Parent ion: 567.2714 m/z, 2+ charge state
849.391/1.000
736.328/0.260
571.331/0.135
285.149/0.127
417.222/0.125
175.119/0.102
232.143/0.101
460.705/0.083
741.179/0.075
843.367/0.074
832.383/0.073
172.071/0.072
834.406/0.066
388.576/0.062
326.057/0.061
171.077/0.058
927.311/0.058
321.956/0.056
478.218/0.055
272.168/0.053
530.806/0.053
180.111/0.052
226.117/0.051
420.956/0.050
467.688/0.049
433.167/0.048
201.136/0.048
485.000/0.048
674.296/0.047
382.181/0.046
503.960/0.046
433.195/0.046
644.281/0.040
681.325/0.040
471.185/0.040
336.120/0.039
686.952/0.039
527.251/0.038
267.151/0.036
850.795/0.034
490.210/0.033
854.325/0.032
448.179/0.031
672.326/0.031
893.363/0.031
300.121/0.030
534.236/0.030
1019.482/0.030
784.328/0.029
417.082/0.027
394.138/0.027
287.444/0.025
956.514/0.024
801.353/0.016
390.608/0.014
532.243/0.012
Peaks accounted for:
- internal-P[Oxidation]G, 171.077
- b2, 172.071
- y1, 175.119
- y2, 232.143
- y5, 417.222
- y6, 532.243
- y8, 736.328
- y9, 849.391
- y11, 1019.482
Candidate peptides:
#1 NGLP[Oxidation]GFDGAGGR	very likely
Mods: oxidation on P4 | Cleavages seen: 8 of 11 | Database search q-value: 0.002 | Protein: Collagen IV NC1 domain-containing protein (Col4a5, Q8BNS7) | Precursor neutral mass: 1132.528 Da | Order not fixed by the main ion series: G5-F6, G8-G10

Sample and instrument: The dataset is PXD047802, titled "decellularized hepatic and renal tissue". Sample: Mus musculus. The protease here was trypsin. The experiment used impact II as its mass spectrometer.